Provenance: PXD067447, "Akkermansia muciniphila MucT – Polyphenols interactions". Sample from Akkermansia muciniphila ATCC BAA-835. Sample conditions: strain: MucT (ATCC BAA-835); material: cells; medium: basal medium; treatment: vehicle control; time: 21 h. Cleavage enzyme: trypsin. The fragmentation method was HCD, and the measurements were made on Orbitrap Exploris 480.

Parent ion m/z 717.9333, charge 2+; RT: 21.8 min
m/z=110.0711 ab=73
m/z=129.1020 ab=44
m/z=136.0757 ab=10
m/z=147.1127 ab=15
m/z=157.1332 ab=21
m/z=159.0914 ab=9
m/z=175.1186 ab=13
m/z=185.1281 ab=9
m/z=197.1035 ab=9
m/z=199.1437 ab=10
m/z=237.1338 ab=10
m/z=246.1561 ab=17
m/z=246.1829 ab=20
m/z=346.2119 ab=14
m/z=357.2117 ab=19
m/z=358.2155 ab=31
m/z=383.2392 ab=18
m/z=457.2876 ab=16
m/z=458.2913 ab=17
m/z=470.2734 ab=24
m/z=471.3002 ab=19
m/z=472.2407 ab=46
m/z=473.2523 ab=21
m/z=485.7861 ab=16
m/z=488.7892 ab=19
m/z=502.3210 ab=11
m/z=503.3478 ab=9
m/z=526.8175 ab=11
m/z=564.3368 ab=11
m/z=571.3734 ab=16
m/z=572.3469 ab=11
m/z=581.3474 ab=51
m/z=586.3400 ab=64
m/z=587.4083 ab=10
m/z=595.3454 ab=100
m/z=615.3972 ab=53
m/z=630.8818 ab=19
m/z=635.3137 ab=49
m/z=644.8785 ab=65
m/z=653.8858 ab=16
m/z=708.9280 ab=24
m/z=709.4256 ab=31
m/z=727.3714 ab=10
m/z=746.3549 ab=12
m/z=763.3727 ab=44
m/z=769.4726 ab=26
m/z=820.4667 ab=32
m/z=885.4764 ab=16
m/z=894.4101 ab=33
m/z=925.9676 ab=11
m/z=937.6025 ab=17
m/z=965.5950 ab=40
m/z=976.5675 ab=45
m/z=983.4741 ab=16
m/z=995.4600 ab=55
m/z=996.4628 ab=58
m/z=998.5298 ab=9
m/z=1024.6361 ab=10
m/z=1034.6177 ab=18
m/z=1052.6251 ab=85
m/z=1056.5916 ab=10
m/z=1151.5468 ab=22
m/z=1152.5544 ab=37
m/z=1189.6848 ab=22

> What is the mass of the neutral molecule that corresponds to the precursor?
1433.852 Da, the result of (m/z minus 1.00728) times 2.

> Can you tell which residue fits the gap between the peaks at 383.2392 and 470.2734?
Gap 87.0342: serine (S), residue mass 87.0320.

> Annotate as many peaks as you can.
147.1127	y1 +K
246.1829	y2 +V
383.2392	y3 +H
470.2734	y4 +S
820.4667	y8
615.3972	b5
769.4726	b7 +PG
965.5950	b9 +PV
1052.6251	b10 +S
526.8175	b10²⁺
1189.6848	b11 +H
595.3454	b11²⁺
644.8785	b12²⁺ +V
129.1020	y1-H2O
581.3474	y11-H2O²⁺
630.8818	y12-H2O²⁺
1034.6177	b10-H2O
586.3400	b11-H2O²⁺
937.6025	a9
1024.6361	a10
708.9280	precursor-H2O²⁺
709.4256	precursor-NH3²⁺
199.1437	int. VV
237.1338	int. HV
346.2119	int. VVF
358.2155	int. FLP
110.0711	imm H

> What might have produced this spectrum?
RVVFLPGPVSHVK - 0.99
Looks chimeric with: NKKELAGSGIGVTMQYPEAR, charge 3, m/z 717.04; its peaks: y1 175.1186, y2 246.1561, y5 635.3137, y6 763.3727, b9 885.4764, y7 894.4101, y8 995.4600, y10 1151.5468